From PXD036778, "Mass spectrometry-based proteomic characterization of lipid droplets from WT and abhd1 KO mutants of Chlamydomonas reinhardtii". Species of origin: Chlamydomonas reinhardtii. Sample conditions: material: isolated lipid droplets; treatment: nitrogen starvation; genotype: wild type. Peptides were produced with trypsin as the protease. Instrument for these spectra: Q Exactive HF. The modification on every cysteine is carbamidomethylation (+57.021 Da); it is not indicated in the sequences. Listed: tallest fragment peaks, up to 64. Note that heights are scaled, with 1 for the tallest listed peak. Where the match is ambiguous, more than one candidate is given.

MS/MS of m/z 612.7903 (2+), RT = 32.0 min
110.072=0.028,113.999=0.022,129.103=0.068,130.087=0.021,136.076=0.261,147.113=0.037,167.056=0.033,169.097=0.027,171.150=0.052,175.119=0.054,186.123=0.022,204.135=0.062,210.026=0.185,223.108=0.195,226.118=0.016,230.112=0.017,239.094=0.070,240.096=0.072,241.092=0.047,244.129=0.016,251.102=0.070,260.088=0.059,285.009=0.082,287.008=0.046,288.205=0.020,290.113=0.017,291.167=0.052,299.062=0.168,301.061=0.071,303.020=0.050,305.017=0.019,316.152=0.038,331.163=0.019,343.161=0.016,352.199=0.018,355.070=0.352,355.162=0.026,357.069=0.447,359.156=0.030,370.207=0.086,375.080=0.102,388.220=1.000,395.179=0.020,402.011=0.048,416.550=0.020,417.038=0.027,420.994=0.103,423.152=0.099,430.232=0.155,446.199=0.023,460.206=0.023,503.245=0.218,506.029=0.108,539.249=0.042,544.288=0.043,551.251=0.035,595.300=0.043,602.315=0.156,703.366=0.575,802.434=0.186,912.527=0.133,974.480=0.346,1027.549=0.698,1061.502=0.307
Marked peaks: y1 147.113 | y2 204.135 | y3 291.167 | y4 388.220 | y5 503.245 | y6 602.315 | y7 703.366 | y8 802.434 | y10 974.480 | y11 1061.502 | b2 251.102 | b4 423.152 | y1-18 129.103 | y1-17 130.087 | y2-18 186.123 | y4-18 370.207 | b3-18 290.113 | a2 223.108 | internal SGD 260.088 | internal DVT 316.152 | internal SGDV 359.156 | immonium Y 136.076
Ranked matches:
  YSGDVTVDPSGK | very strong
Molecular formula: C52H81N13O21 | Theoretical neutral mass: 1223.5670 Da | Precursor mass error: -0.8 ppm | Share of listed intensity explained: 52% | Backbone bonds with an ion: 10 of 11 | Taxon: Chlamydomonas reinhardtii | Neutral mass: 1223.566 Da | Order not fixed by the main ion series: G3-D4